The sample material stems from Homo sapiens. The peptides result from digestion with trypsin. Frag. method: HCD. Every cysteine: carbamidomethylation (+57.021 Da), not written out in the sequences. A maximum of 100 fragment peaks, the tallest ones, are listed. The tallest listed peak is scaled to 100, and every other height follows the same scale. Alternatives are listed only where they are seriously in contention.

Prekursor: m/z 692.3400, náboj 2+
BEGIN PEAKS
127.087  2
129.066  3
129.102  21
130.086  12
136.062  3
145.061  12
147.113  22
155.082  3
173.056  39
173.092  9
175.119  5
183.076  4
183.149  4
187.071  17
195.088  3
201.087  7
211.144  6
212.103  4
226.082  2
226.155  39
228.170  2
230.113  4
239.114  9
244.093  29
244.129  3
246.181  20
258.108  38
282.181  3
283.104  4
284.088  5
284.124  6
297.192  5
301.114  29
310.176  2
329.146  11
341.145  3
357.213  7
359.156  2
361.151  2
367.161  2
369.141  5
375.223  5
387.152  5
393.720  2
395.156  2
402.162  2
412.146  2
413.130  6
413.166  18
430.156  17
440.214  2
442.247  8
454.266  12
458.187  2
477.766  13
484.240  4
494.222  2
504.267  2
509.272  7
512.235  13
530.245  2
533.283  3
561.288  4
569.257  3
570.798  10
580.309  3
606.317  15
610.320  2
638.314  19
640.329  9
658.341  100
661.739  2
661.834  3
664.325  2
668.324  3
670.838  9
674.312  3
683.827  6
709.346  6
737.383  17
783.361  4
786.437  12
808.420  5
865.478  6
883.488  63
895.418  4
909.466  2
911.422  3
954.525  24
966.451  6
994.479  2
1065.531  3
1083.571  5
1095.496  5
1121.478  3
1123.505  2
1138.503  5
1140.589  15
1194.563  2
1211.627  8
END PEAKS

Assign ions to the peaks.
147.11 is y1 +K; 246.18 is y2 +V; 375.22 is y3 +E; 504.27 is y4 +E; 561.29 is y5 +G; 658.34 is y6 +P; 786.44 is y7 +K; 393.72 is y7^2; 883.49 is y8 +P; 442.25 is y8^2; 954.53 is y9 +A; 477.77 is y9^2; 1083.57 is y10 +E; 1140.59 is y11 +G; 570.80 is y11^2; 1211.63 is y12 +A; 606.32 is y12^2; 173.06 is b1 +[Carbamyl]-E; 244.09 is b2 +A; 301.11 is b3 +G; 430.16 is b4 +E; 1138.50 is b11; 129.10 is y1-H2O; 130.09 is y1-NH3; 228.17 is y2-H2O; 357.21 is y3-H2O; 640.33 is y6-H2O; 865.48 is y8-H2O; 533.28 is y10-H2O^2; 226.08 is b2-H2O; 283.10 is b3-H2O; 412.15 is b4-H2O; 1121.48 is b11-NH3; 145.06 is a1; 402.16 is a4; 683.83 is p-NH3^2; 127.09 is internal PG-CO; 129.07 is internal AG; 155.08 is internal PG; 173.09 is internal EA-CO; 183.08 is internal EA-H2O; 187.07 is internal GE; 201.09 is internal EA; 226.16 is internal PK; 258.11 is internal AGE; 284.12 is internal PGE; 297.19 is internal APK; 329.15 is internal AGEA; 413.17 is internal PGEE; 509.27 is internal PKPGE; 512.24 is internal PGEEV; 638.31 is internal PKPGEE

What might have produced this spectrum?
[Carbamyl]-EAGEAPKPGEEVK (99%)